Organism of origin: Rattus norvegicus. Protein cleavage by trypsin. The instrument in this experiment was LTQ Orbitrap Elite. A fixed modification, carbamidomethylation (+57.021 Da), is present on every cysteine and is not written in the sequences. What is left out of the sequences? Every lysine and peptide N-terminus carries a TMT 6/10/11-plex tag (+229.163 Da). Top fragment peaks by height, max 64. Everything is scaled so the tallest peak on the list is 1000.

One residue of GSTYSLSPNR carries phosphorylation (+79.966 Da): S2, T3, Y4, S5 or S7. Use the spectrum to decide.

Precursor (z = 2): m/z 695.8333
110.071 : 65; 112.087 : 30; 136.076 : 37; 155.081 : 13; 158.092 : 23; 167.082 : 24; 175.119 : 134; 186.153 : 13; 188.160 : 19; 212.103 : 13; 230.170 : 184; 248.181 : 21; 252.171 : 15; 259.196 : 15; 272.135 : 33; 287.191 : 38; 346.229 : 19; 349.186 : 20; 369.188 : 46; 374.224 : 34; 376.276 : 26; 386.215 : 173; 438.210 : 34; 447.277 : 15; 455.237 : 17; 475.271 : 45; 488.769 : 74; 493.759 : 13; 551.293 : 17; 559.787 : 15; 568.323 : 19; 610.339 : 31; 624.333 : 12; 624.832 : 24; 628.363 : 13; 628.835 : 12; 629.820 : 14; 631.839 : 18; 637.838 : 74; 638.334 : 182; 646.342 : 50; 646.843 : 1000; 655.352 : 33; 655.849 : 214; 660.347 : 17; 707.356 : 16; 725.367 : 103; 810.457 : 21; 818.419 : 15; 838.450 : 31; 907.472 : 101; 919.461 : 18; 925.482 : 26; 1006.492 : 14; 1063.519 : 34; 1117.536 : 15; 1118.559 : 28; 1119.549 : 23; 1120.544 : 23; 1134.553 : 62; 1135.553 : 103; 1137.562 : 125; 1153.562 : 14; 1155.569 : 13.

The modification sits at S7, so the peptide is GSTYSLS(ph)PNR. The signal assigned to b_5 at 725.367 and b_6 at 838.450 is compatible with S7 and not with S5. S7 accounts for b_4 at 638.334, b_5 at 725.367 and b_6 at 838.450, which Y4 cannot do. Evidence: b_3 at 475.271, b_4 at 638.334 and b_5 at 725.367. Fits S7. Does not fit T3.

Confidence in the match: 99%
Fragment matches: 175.119 y_1 | 386.215 y_3 | 287.191 b_1 | 374.224 b_2 | 475.271 b_3 | 638.334 b_4 | 725.367 b_5 | 838.450 b_6 | 158.092 y_1-NH3 | 272.135 y_2-NH3 | 369.188 y_3-NH3 | 455.237 y_4-H3PO4 | 568.323 y_5-H3PO4 | 655.352 y_6-H3PO4 | 818.419 y_7-H3PO4 | 919.461 y_8-H3PO4 | 1006.492 y_9-H3PO4 | 707.356 b_5-H2O | 907.472 b_7-H3PO4 | 1118.559 b_9-H3PO4 | 259.196 a_1 | 346.229 a_2 | 447.277 a_3 | 610.339 a_4 | 810.457 a_6 | 646.843 precursor-H3PO4²⁺ | 212.103 int(PN) | 112.087 immonium R-NH3 | 136.076 immonium Y | 230.170 cleaved tag